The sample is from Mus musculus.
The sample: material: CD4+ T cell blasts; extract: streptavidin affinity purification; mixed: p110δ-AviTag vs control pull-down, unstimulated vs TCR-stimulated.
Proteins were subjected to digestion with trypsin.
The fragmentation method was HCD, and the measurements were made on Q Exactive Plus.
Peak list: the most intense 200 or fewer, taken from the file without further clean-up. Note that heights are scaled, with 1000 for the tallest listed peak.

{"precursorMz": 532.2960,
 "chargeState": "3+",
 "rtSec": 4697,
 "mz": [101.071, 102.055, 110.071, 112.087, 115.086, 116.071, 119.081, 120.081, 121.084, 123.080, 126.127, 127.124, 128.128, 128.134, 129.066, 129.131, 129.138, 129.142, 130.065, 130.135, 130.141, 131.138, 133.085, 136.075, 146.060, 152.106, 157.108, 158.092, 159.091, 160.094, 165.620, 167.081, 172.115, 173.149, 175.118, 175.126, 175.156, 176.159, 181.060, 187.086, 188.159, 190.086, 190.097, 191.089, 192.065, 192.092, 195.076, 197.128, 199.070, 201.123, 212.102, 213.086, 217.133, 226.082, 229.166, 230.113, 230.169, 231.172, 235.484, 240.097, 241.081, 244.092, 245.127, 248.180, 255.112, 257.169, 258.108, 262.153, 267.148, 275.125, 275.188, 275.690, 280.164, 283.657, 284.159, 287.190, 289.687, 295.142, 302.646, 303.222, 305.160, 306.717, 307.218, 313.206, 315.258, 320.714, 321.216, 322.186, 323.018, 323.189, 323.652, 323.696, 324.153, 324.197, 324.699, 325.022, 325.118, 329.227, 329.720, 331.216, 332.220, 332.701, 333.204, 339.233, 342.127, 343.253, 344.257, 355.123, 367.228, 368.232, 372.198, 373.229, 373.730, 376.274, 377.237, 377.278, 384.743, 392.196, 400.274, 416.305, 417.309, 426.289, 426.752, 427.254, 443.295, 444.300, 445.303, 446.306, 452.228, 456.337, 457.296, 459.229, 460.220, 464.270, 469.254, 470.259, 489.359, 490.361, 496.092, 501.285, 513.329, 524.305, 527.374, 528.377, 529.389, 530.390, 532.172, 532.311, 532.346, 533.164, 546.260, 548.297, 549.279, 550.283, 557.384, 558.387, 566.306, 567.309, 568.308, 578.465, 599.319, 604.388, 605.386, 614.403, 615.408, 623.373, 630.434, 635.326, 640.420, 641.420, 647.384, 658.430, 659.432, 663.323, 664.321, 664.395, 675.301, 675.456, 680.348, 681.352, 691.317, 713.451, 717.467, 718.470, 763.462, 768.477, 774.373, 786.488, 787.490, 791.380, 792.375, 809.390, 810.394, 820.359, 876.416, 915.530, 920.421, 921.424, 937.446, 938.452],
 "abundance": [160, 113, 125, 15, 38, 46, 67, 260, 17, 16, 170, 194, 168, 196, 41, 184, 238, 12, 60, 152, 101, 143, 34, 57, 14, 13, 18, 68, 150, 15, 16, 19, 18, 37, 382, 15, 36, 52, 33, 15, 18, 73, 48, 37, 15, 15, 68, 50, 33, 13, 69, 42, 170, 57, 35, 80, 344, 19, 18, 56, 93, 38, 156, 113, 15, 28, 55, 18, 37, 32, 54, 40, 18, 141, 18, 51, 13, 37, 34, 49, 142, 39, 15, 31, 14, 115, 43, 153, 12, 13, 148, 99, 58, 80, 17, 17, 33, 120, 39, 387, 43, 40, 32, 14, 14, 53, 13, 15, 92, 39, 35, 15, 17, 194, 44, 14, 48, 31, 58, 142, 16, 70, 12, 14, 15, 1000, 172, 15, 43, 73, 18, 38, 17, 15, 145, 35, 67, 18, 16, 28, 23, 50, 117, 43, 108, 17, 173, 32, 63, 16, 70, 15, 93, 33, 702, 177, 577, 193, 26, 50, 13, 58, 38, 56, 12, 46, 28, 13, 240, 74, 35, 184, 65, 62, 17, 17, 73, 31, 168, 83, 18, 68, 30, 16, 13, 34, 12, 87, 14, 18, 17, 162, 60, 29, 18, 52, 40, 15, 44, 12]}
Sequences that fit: {"(+229.16)-TLLTQENPFFR": "99%"}
Mods: a TMT 6/10/11-plex tag on the N-terminus
Chemical formula: C71[13C]4H116N17[15N]O20
Precursor error: -3.5 ppm
Intensity explained: 66%
Bonds covered: 10 of 10
Protein: RNA cytosine C(5)-methyltransferase NSUN2 (Nsun2, Q1HFZ0)
Residues: 628-638
Taxon: Mus musculus
Residues the ladder does not order: none
Peaks accounted for:
101.07	imm Q
102.06	imm E
112.09	imm R-NH3
120.08	imm F
121.08	imm F isotope
126.13	tag reporter
127.12	tag reporter
128.13	tag reporter
128.13	tag reporter
129.13	tag reporter
129.14	tag reporter
129.14	tag reporter
130.14	tag reporter
130.14	tag reporter
131.14	tag reporter
157.11	y1-H2O
158.09	y1-NH3
175.12	y1
212.10	internal-NP
217.13	internal-PF-CO
226.08	internal-EN-H2O
230.11	internal-TQ
230.17	intact tag
231.17	intact tag isotope
240.10	internal-QE-H2O
244.09	internal-EN
245.13	internal-PF
258.11	internal-QE
267.15	internal-FF-CO
283.66	y4++
284.16	y4++ isotope
295.14	internal-FF
303.22	a1
305.16	y2-NH3
322.19	y2
323.19	y2 isotope
331.22	b1
332.22	b1 isotope
392.20	internal-PFF
416.31	a2
417.31	a2 isotope
426.29	b2-H2O
444.30	b2
445.30	b2 isotope
446.31	b2 2nd isotope
452.23	y3-NH3
460.22	y7-H2O++
469.25	y3
470.26	y3 isotope
529.39	a3
530.39	a3 isotope
548.30	y4-H2O
549.28	y4-NH3
550.28	y4-NH3 isotope
557.38	b3
558.39	b3 isotope
566.31	y4
567.31	y4 isotope
568.31	y4 2nd isotope
630.43	a4
640.42	b4-H2O
641.42	b4-H2O isotope
658.43	b4
659.43	b4 isotope
663.32	y5-NH3
664.32	y5-NH3 isotope
680.35	y5
681.35	y5 isotope
768.48	b5-H2O
786.49	b5
787.49	b5 isotope
791.38	y6-H2O
809.39	y6
810.39	y6 isotope
915.53	b6
920.42	y7-NH3
921.42	y7-NH3 isotope
937.45	y7
938.45	y7 isotope